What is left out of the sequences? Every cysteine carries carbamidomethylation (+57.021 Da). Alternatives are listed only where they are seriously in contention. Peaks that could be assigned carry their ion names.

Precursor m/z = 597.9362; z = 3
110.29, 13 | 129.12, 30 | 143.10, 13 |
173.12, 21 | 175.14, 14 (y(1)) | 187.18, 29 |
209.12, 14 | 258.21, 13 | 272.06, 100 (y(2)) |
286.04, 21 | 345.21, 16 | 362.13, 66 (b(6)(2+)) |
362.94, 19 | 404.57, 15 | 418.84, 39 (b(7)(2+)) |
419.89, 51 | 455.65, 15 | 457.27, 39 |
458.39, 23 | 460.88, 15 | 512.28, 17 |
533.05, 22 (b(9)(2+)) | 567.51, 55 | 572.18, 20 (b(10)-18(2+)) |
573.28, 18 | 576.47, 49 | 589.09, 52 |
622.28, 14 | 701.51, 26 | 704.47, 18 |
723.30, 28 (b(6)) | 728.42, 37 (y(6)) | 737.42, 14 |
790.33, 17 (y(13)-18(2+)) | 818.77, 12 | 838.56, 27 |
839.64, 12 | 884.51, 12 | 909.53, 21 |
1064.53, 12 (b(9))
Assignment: HGEHFDLIDPEDDPR
Estimated probability: 90%
Calculated monoisotopic mass: 1790.7860 Da; Explained intensity: 34%; Order not fixed by the main ion series: H1-D6, I8-D9, P10-D13

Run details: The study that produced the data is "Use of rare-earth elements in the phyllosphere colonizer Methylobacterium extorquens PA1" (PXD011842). Species sampled: Methylorubrum extorquens PA1. Conditions of this sample: strain: PA1; material: bacterial cells; setting: in planta (Arabidopsis thaliana phyllosphere). Protease used: trypsin. How were the spectra acquired? On Orbitrap Fusion, using HCD. The fragment scans are low resolution (about ±0.5 m/z).